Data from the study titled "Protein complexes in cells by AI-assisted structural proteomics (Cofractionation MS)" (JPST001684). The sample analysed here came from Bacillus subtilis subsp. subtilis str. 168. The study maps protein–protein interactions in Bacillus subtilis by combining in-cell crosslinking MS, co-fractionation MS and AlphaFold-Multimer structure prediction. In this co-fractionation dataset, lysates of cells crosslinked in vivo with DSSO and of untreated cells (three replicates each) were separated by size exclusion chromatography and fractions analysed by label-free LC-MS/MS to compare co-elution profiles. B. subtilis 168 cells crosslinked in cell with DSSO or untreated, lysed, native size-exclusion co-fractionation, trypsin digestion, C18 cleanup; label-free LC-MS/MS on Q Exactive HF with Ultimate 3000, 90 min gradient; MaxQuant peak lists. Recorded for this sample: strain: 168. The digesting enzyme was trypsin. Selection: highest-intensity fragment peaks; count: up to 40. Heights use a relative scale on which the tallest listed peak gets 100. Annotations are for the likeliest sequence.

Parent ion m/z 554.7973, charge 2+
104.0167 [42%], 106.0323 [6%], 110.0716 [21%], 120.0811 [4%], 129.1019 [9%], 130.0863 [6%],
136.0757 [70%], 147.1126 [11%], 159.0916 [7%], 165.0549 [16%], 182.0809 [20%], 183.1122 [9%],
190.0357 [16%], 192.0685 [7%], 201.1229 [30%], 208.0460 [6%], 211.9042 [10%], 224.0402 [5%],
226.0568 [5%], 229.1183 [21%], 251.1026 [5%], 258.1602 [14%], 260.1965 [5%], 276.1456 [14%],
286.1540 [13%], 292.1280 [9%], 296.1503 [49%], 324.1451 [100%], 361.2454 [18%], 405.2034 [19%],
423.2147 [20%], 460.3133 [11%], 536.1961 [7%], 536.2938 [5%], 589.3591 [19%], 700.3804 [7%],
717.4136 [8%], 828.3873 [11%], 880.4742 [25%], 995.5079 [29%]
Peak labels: 147.11 [y(1)], 260.20 [y(2)], 361.25 [y(3)], 460.31 [y(4)], 589.36 [y(5)], 717.41 [y(6)], 880.47 [y(7)], 995.51 [y(8)], 229.12 [b(2)], 129.10 [y(1)-H2O], 130.09 [y(1)-NH3], 700.38 [y(6)-NH3], 201.12 [a(2)], 536.20 [int(DYQE)], 136.08 [immonium Y]
Putative peptide: IDYQEVTLK
Match confidence: very strong, 99%
PTMs: none; Calculated monoisotopic mass: 1107.5812 Da; Cleavages seen: 8 of 8; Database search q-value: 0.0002; From protein: Probable cell division protein WhiA (whiA, O06975); Protein's organism: Bacillus subtilis